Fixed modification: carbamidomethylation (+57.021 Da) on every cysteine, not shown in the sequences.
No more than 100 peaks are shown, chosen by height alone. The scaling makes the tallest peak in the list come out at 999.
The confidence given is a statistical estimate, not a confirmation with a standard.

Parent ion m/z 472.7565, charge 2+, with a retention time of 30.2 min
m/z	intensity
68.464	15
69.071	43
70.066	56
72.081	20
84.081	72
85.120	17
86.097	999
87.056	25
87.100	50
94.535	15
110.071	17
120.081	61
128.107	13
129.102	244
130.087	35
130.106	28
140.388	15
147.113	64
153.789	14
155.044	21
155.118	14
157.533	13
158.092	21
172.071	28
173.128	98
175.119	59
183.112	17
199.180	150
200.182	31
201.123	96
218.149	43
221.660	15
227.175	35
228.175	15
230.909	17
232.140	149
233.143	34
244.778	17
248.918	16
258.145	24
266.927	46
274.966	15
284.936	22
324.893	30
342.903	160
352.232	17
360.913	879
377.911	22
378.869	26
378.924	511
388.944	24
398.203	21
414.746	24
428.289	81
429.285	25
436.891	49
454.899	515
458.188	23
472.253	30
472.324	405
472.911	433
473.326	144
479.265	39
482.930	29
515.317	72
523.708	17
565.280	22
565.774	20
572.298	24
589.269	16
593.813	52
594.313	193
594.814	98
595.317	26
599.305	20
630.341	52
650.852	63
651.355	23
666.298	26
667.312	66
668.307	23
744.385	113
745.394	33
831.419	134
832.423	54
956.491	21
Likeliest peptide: ISNDSPIAK
Posterior probability: 99%
Lower-ranked matches: n/a
Modifications: none | Calculated monoisotopic mass: 943.4975 Da | Precursor mass error: +1.0 ppm | Share of listed intensity explained: 32% | Cleavages seen: 7 of 8 | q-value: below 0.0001 | Protein match: Transcription elongation factor GreA (greA, A0ABM5LZL2)
Interpreted peaks: imm. P = 70.066, imm. K-NH3 = 84.081, imm. L/I = 86.097, imm. N = 87.056, imm. L/I iso1 = 87.100, y1-H2O = 129.102, y1-NH3 = 130.087, y1-H2O iso1 = 130.106, y1 = 147.113, a2 = 173.128, b2-H2O = 183.112, b2 = 201.123, y2 = 218.149, y4 = 428.289, y5 = 515.317, y6 = 630.341, y7 = 744.385, y7 iso1 = 745.394, y8 = 831.419, y8 iso1 = 832.423

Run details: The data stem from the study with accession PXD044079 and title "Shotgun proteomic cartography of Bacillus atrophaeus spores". Sampled organism(s): Bacillus atrophaeus ATCC 9372. Experimental condition: strain: ATCC 9372; material: spores; extract: SDS-PAGE single band, trypsin digest. Enzymatic digestion was performed using trypsin. Acquired on Q Exactive HF.